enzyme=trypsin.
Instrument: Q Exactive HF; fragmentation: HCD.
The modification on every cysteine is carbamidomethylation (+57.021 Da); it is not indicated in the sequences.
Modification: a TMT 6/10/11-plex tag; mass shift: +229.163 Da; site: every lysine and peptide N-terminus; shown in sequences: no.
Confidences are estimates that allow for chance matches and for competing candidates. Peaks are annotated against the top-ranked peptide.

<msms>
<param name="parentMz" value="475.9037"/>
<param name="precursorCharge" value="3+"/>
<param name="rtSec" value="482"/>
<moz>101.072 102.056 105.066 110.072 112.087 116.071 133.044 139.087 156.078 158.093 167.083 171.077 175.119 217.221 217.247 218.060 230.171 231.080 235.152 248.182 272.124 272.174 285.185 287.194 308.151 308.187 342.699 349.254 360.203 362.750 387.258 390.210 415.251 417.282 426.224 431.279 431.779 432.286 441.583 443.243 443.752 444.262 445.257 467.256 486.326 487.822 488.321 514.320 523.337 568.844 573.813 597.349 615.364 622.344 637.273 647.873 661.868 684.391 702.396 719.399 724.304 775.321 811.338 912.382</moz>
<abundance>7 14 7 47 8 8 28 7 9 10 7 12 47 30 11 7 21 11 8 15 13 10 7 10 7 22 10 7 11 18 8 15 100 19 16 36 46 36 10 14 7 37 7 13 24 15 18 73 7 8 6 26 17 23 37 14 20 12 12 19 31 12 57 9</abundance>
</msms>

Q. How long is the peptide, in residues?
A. The peptide has 11 residues.

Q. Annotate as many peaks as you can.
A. y1 +R 175.12, y3 +SQ 390.21, y5 +CS 637.27, y6 +S 724.30, y7 +S 811.34, y8 +T 912.38, b1 +G 287.19, b2 +Q 415.25, b3 +V 514.32, b4 +T 615.36, b5 +S 702.40, y1-NH3 158.09, b5-H2O 684.39, a2 387.26, a3 486.33, Q immonium 101.07, R-NH3 immonium 112.09, C(cam) immonium 133.04, intact tag 230.17

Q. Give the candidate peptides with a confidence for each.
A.
* GQVTSSCSSQR (confidence 99%)

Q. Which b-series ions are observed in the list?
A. b1, b2, b3, b4 and b5.